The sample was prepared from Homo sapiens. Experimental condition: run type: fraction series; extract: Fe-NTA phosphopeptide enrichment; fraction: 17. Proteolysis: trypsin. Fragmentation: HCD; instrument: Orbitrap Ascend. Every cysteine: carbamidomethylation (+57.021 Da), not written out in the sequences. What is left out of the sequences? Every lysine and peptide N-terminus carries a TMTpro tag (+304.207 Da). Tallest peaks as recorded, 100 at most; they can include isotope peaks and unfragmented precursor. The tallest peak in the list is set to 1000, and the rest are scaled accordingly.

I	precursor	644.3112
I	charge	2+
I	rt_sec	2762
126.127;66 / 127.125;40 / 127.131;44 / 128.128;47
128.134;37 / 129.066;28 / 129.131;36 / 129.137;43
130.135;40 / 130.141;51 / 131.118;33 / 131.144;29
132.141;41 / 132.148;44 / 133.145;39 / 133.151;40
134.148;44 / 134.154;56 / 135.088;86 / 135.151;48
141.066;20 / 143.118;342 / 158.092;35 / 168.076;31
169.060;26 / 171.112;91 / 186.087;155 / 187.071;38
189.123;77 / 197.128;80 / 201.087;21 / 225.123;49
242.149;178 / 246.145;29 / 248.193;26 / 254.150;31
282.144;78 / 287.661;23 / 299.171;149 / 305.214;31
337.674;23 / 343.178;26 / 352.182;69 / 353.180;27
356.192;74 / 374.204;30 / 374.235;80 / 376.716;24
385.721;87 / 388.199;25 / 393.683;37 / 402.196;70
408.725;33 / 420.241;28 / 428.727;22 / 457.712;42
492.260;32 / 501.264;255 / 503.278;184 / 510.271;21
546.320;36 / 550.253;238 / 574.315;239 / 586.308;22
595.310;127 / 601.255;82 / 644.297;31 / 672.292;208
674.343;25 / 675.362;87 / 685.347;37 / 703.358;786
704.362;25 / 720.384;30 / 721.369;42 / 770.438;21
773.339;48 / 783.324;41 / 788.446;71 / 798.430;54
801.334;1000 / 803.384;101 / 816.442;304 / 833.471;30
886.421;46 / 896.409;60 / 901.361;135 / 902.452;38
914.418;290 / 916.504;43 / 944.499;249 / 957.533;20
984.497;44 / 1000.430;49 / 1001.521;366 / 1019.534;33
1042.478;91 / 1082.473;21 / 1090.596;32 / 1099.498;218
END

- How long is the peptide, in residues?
  The peptide has 9 residues.

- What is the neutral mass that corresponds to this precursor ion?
  First m/z − 1.00728, then × 2: 1286.608 Da.

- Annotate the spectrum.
  126.127 -> reporter ion | 127.125 -> reporter ion | 127.131 -> reporter ion | 128.128 -> reporter ion | 128.134 -> reporter ion | 129.131 -> reporter ion | 129.137 -> reporter ion | 130.135 -> reporter ion | 130.141 -> reporter ion | 131.144 -> reporter ion | 132.141 -> reporter ion | 132.148 -> reporter ion | 133.145 -> reporter ion | 133.151 -> reporter ion | 134.148 -> reporter ion | 134.154 -> reporter ion | 135.151 -> reporter ion | 158.092 -> internal QG-CO | 171.112 -> y2-H2O | 186.087 -> internal QG | 189.123 -> y2 | 201.087 -> internal EA | 242.149 -> internal LQ | 246.145 -> y3 | 299.171 -> internal LQG | 305.214 -> cleaved tag | 356.192 -> y4-H2O | 374.204 -> y4 | 503.278 -> b2-H3PO4 | 574.315 -> b3-H3PO4 | 601.255 -> b2 | 672.292 -> b3 | 703.358 -> b4-H3PO4 | 704.362 -> b4-H3PO4 13C | 773.339 -> a4 | 783.324 -> b4-H2O | 801.334 -> b4 | 816.442 -> b5-H3PO4 | 886.421 -> a5 | 896.409 -> b5-H2O | 914.418 -> b5 | 944.499 -> b6-H3PO4 | 1001.521 -> b7-H3PO4 | 1042.478 -> b6 | 1082.473 -> b7-NH3 | 1099.498 -> b7

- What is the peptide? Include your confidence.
  S[Phospho]EAELQGLG (high)